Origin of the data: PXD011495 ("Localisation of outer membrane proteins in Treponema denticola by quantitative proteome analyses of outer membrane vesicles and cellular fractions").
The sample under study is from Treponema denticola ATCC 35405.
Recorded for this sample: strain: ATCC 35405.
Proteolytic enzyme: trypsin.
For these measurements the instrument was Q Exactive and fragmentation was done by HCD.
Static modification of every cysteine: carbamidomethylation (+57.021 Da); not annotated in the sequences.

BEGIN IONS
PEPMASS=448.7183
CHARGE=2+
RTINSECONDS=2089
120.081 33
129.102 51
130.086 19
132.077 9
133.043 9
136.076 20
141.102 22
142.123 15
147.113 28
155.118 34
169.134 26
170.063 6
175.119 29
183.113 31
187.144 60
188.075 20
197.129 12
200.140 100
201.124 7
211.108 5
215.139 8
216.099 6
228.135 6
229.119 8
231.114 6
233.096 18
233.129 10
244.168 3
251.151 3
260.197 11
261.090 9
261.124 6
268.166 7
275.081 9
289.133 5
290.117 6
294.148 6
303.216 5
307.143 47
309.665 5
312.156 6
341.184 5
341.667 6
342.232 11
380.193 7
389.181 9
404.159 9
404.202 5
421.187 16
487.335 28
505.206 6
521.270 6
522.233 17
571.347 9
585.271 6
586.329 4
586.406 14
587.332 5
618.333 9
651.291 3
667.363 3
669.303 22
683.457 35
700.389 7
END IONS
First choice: NIFTNCK, 0.99
Modifications: only the fixed ones; Monoisotopic mass: 895.4222 Da; Precursor mass error: -0.2 ppm; Intensity explained: 39%; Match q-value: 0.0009; From protein: GerMN domain-containing protein (TDE_1713, Q73LZ9); Location: 126-132; Taxon: Treponema denticola; Residues the ladder does not order: N1-I2
Ions assigned: 200.14 -> a2 | 129.10 -> y1-18 | 307.14 -> y2 | 120.08 -> imm F | 147.11 -> y1 | 669.30 -> y5 | 130.09 -> y1-17 | 522.23 -> y4 | 421.19 -> y3 | 404.16 -> y3-17 | 133.04 -> imm C(cam) | 505.21 -> y4-17 | 228.14 -> b2 | 290.12 -> y2-17 | 289.13 -> y2-18 | 211.11 -> b2-17 | 651.29 -> y5-18